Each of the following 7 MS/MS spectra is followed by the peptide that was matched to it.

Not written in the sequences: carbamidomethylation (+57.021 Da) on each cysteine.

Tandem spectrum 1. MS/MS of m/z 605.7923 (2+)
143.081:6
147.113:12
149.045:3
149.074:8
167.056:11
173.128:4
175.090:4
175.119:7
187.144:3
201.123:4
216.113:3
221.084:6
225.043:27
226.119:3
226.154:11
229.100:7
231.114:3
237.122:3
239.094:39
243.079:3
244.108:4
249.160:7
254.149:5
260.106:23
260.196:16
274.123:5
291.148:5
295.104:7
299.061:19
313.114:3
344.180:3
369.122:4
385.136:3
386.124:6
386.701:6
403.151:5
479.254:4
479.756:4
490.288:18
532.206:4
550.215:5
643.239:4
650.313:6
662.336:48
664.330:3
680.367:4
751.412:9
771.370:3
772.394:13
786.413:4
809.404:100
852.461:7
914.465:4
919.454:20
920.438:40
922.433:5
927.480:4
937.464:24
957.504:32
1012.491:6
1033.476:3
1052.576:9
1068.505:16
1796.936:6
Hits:
1. AAMQFGDTEIK (confidence 0.99)
Fragment ions: 147.113 [y(1)] | 260.196 [y(2)] | 490.288 [y(4)] | 662.336 [y(6)] | 809.404 [y(7)] | 937.464 [y(8)] | 1068.505 [y(9)] | 143.081 [b(2)] | 274.123 [b(3)] | 919.454 [y(8)-H2O] | 920.438 [y(8)-NH3] | 260.106 [internal MQ] | 344.180 [internal TEI]

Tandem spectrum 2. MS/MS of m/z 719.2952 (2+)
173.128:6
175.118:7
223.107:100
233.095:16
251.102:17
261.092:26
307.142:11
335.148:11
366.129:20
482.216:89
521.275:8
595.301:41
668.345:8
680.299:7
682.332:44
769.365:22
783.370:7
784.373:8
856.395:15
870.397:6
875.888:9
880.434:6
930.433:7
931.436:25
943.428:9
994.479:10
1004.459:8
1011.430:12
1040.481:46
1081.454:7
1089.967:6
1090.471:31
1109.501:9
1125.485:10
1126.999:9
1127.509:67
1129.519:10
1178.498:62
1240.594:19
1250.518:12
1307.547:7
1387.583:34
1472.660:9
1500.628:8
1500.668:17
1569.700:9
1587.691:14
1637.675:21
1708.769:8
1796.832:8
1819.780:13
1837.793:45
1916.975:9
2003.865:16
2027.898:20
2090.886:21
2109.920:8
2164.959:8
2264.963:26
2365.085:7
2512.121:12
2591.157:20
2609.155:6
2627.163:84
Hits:
1. MESCFDFTLCK (confidence 0.90)
Fragment ions: 307.142 [y(2)] | 521.275 [y(4)] | 668.345 [y(5)] | 783.370 [y(6)] | 930.433 [y(7)] | 1090.471 [y(8)] | 261.092 [b(2)] | 233.095 [a(2)]

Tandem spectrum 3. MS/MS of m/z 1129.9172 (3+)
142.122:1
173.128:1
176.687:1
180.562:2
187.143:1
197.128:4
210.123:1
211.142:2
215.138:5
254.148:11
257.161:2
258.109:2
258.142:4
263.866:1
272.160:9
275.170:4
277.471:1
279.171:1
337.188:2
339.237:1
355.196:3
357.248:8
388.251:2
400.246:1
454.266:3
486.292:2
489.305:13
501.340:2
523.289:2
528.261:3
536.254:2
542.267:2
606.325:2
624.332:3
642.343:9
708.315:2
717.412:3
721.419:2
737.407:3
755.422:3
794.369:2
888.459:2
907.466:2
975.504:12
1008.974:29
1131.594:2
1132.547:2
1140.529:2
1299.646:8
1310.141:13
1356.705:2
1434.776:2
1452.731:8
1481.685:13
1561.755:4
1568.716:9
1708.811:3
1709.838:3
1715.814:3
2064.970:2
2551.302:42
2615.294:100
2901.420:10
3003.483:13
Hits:
1. LTGLTSSIPEM(+15.99)ILGHLFSQEELSGNSELIQK (confidence 0.90)
Fragment ions: 275.170 [y(2)] | 388.251 [y(3)] | 501.340 [y(4)] | 717.412 [y(6)] | 975.504 [y(9)] | 1561.755 [y(14)] | 1708.811 [y(15)] | 2615.294 [y(23)] | 3003.483 [y(27)] | 215.138 [b(2)] | 272.160 [b(3)] | 486.292 [b(5)] | 257.161 [y(2)-H2O] | 258.142 [y(2)-NH3] | 2551.302 [y(23)-CH4SO] | 1299.646 [y(23)-NH3++] | 197.128 [b(2)-H2O] | 254.148 [b(3)-H2O] | 642.343 [b(7)-H2O] | 755.422 [b(8)-H2O] | 187.143 [a(2)] | 211.142 [internal IP] | 258.109 [internal QE]

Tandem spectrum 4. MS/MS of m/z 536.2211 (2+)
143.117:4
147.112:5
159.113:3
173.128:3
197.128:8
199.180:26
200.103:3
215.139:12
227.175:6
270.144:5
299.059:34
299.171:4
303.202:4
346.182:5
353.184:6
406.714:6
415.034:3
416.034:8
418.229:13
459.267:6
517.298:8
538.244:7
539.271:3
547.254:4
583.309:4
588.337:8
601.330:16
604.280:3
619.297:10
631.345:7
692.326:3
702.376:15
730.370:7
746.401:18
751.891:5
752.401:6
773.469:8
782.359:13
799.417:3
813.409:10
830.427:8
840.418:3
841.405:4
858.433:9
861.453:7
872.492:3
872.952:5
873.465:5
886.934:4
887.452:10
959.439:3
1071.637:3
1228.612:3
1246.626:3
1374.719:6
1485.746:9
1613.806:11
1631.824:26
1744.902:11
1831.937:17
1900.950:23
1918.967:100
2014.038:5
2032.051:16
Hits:
1. ECYCLNGR (confidence 0.90)
Fragment ions: 346.182 [y(3)] | 459.267 [y(4)] | 619.297 [y(5)] | 782.359 [y(6)]

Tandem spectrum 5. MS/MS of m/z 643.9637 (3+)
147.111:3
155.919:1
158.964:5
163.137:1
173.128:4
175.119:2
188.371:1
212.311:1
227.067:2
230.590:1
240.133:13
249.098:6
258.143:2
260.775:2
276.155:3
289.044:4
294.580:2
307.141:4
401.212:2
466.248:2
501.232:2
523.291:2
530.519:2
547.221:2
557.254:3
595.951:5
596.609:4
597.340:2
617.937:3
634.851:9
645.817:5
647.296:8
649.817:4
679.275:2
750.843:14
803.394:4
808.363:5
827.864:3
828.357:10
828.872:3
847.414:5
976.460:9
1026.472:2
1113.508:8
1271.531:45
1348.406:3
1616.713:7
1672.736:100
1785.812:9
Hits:
1. GSLGDSDGKHETVNQEEK (confidence 0.99)
Fragment ions: 147.111 [y(1)] | 276.155 [y(2)] | 647.296 [y(5)] | 847.414 [y(7)] | 976.460 [y(8)] | 1113.508 [y(9)] | 557.254 [y(9)++] | 649.817 [y(11)++] | 750.843 [y(13)++] | 808.363 [y(14)++] | 1672.736 [y(15)] | 1785.812 [y(16)] | 258.143 [b(3)] | 827.864 [b(16)++] | 828.357 [y(15)-NH3++] | 240.133 [b(3)-H2O]

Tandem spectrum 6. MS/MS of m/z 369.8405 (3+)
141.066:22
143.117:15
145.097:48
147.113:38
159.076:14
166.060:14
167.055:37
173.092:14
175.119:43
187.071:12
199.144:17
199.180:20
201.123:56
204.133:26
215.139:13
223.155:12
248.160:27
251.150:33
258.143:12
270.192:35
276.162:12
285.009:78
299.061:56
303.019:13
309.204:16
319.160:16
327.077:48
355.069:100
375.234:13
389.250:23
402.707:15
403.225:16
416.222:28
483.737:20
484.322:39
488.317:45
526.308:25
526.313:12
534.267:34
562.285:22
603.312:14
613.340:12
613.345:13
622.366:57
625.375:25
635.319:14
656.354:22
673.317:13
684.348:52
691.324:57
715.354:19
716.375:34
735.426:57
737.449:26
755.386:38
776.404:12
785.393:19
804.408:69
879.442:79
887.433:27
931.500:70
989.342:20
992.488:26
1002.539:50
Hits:
1. DSEYSHLTR (confidence 0.90)
Fragment ions: 175.119 [y(1)] | 276.162 [y(2)] | 389.250 [y(3)] | 526.308 [y(4)] | 613.340 [y(5)] | 776.404 [y(6)] | 992.488 [y(8)] | 887.433 [y(7)-H2O]

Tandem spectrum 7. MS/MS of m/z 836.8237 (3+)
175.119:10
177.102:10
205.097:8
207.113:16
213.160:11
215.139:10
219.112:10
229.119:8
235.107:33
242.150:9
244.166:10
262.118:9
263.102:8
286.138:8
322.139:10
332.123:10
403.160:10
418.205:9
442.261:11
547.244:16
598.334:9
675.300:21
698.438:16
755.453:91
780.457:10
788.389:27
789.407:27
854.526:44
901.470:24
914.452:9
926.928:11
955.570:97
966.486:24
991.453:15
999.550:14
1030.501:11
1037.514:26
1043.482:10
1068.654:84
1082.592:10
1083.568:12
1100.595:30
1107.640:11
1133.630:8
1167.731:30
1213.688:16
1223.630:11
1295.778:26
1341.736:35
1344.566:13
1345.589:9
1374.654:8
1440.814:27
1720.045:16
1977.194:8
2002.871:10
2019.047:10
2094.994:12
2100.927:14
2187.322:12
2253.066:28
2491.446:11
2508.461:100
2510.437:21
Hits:
1. SFSPLKEPLTIQVLTVGNALRPK (confidence 0.99)
Fragment ions: 244.166 [y(2)] | 698.438 [y(6)] | 755.453 [y(7)] | 854.526 [y(8)] | 955.570 [y(9)] | 1068.654 [y(10)] | 1167.731 [y(11)] | 1295.778 [y(12)] | 1720.045 [y(16)] | 1977.194 [y(18)] | 2187.322 [y(20)] | 235.107 [b(2)] | 322.139 [b(3)] | 789.407 [b(7)] | 999.550 [b(9)] | 1100.595 [b(10)] | 1213.688 [b(11)] | 1341.736 [b(12)] | 1440.814 [b(13)] | 1082.592 [b(10)-H2O] | 1083.568 [b(10)-NH3] | 598.334 [b(11)-H2O++] | 207.113 [a(2)] | 2508.461 [prec] | 213.160 [internal VL] | 215.139 [internal LT] | 242.150 [internal IQ]

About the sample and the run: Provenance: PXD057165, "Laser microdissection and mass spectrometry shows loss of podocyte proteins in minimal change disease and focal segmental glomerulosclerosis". The sample was prepared from Homo sapiens. Observational proteomic study comparing podocyte proteins in laser-microdissected glomeruli from kidney biopsies of adults with minimal change disease and primary focal segmental glomerulosclerosis against membranous nephropathy (proteinuric control) and time-zero kidney transplant biopsies (nonproteinuric control). Each case was processed and analysed separately by label-free LC-MS/MS. Digestion of the proteins employed trypsin. For these measurements the instrument was Q Exactive.